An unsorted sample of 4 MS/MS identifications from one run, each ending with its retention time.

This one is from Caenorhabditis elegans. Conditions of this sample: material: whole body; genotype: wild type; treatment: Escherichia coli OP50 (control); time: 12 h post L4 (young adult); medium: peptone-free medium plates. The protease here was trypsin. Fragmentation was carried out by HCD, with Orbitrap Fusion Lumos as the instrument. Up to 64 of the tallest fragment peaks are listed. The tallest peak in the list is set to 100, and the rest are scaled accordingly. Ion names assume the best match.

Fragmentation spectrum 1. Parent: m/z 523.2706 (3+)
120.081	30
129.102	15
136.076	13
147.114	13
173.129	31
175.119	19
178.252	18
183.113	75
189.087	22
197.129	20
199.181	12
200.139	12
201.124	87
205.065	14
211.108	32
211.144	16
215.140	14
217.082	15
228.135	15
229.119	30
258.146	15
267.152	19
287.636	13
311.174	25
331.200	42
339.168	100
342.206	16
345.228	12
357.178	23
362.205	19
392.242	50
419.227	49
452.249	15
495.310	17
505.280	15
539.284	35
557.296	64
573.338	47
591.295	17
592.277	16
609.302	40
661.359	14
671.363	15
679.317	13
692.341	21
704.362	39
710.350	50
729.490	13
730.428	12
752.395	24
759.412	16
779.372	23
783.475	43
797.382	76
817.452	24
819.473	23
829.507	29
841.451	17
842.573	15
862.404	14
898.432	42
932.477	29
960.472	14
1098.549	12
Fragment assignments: [(129.10, "y(1)-H2O"), (147.11, "y(1)"), (189.09, "int(TS)"), (197.13, "int(LT-H2O)"), (200.14, "int(VQ-CO)"), (201.12, "a(2)"), (211.11, "b(2)-H2O"), (215.14, "int(LT)"), (228.14, "int(VQ)"), (229.12, "b(2)"), (258.15, "y(2)-NH3"), (339.17, "b(3)-H2O"), (357.18, "b(3)"), (362.21, "y(3)"), (419.23, "y(4)"), (452.25, "b(4)-H2O"), (539.28, "b(5)-H2O"), (557.30, "b(5)"), (591.30, "y(5)-H2O"), (592.28, "y(5)-NH3"), (609.30, "y(5)"), (692.34, "y(6)-H2O"), (710.35, "y(6)"), (779.37, "y(7)-H2O"), (797.38, "y(7)"), (898.43, "y(8)"), (1098.55, "y(10)")]
Assignment: EVQLSLTSTW(kyn)GSQK
Probability: 0.90
Elution time: 102.6 minutes

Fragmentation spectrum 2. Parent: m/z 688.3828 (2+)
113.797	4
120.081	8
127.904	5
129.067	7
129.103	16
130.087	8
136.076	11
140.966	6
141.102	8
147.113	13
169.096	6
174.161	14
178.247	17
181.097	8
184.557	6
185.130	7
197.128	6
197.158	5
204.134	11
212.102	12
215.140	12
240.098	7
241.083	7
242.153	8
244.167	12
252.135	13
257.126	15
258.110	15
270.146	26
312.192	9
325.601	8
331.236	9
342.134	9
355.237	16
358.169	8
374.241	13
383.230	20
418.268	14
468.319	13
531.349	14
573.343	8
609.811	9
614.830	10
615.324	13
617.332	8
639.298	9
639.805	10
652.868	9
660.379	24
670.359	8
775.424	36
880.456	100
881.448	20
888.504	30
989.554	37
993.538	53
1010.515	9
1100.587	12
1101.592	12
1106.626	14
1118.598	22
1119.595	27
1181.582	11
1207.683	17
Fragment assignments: [(129.10, "y(1)-H2O"), (130.09, "y(1)-NH3"), (136.08, "immonium Y"), (141.10, "a(2)"), (147.11, "y(1)"), (169.10, "b(2)"), (204.13, "y(2)"), (242.15, "a(3)"), (252.14, "b(3)-H2O"), (257.13, "int(AQG)"), (270.15, "b(3)"), (312.19, "int(PTL)"), (355.24, "a(4)"), (374.24, "y(4)"), (383.23, "b(4)"), (573.34, "y(6)"), (652.87, "y(13)++"), (660.38, "y(7)"), (880.46, "y(9)"), (993.54, "y(10)"), (1106.63, "y(11)"), (1207.68, "y(12)")]
Assignment: APTLLGYSAQGLGK
Probability: 0.99
Elution time: 103.7 minutes

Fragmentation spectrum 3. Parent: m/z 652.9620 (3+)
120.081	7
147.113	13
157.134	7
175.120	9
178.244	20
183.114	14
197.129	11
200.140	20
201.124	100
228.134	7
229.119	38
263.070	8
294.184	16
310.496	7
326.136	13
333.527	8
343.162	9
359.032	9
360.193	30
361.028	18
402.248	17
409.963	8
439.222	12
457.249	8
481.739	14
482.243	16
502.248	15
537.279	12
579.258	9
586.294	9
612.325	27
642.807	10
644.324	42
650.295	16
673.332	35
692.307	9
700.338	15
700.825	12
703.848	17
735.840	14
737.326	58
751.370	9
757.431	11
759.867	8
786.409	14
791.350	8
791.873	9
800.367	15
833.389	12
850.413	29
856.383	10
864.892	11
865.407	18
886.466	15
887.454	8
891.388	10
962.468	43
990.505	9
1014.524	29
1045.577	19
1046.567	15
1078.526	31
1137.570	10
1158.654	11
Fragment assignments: [(175.12, "y(1)"), (201.12, "a(2)"), (228.13, "int(LGG)"), (229.12, "b(2)"), (402.25, "y(4)"), (642.81, "y(11)++"), (703.85, "y(13)-CH4SO++"), (735.84, "y(13)++"), (757.43, "y(7)"), (791.35, "y(14)-H2O++"), (800.37, "y(14)++"), (856.38, "y(15)-NH3++"), (864.89, "y(15)++"), (886.47, "y(8)"), (1137.57, "y(10)")]
Assignment: DLEEAN(deam)M(ox)NHENQLGGLR
Probability: 0.95
Elution time: 78.5 minutes

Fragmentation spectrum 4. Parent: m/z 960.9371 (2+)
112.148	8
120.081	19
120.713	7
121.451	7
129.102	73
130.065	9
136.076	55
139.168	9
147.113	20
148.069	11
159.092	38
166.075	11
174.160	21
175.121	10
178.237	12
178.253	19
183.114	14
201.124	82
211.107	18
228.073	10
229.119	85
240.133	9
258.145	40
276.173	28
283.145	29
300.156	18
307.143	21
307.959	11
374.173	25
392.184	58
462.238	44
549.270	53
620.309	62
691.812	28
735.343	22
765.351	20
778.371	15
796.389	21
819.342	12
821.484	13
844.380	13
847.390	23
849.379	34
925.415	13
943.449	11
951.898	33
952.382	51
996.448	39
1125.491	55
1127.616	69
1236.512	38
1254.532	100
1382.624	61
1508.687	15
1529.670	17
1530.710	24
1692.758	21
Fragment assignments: [(120.08, "immonium F"), (129.10, "y(1)-H2O"), (136.08, "immonium Y"), (147.11, "y(1)"), (159.09, "immonium W"), (201.12, "a(2)"), (211.11, "b(2)-H2O"), (229.12, "b(2)"), (258.15, "y(2)-H2O"), (276.17, "int(FK)"), (374.17, "b(3)-H2O"), (392.18, "b(3)"), (462.24, "y(3)"), (549.27, "y(4)"), (620.31, "y(5)"), (691.81, "y(11)++"), (735.34, "y(6)"), (765.35, "y(12)++"), (778.37, "b(6)-H2O"), (796.39, "b(6)"), (849.38, "y(7)"), (996.45, "y(8)"), (1125.49, "y(9)"), (1236.51, "y(10)-H2O"), (1254.53, "y(10)"), (1382.62, "y(11)"), (1692.76, "y(13)")]
Assignment: EVYFKEEFNDASWEK
Probability: 0.99
Elution time: 105.1 minutes